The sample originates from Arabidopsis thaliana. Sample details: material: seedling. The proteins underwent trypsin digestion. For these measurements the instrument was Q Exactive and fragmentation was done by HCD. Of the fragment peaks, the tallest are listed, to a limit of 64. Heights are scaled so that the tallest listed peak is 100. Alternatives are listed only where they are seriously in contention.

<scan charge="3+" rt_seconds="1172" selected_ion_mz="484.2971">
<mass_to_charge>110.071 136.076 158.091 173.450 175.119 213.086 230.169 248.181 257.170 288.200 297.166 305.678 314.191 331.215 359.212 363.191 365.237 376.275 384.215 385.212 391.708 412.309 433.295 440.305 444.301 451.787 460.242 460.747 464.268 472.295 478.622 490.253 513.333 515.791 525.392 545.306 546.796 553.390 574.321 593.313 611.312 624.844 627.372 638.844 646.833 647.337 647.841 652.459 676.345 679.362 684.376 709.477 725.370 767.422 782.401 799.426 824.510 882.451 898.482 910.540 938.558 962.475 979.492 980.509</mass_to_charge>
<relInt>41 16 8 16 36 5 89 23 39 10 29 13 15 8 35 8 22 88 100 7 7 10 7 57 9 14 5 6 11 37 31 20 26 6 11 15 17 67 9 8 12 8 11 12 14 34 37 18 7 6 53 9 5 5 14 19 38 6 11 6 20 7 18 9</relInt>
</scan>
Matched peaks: 110.07 imm(H) | 230.17 intact tag | 257.17 y(2)²⁺ | 305.68 y(3)-NH3²⁺ | 314.19 y(3)²⁺ | 363.19 y(4)-NH3²⁺ | 376.28 y(1) | 391.71 y(5)-NH3²⁺ | 412.31 a(2) | 440.31 b(2) | 478.62 precursor-NH3³⁺ | 513.33 y(2) | 525.39 a(3) | 553.39 b(3) | 627.37 y(3) | 652.46 b(4) | 709.48 b(5) | 725.37 y(4)-NH3 | 782.40 y(5)-NH3 | 799.43 y(5) | 824.51 b(6) | 898.48 y(6) | 938.56 b(7)
Top hit: (+229.16)-PLIVGDNHK(+229.16)
Match probability: 99%
Elemental formula: C60[13C]8H113N15[15N]2O17
Matched intensity: 47%
Bonds covered: 7 of 8
Observed mass: 1449.869 Da
Order not fixed by the main ion series: P1-L2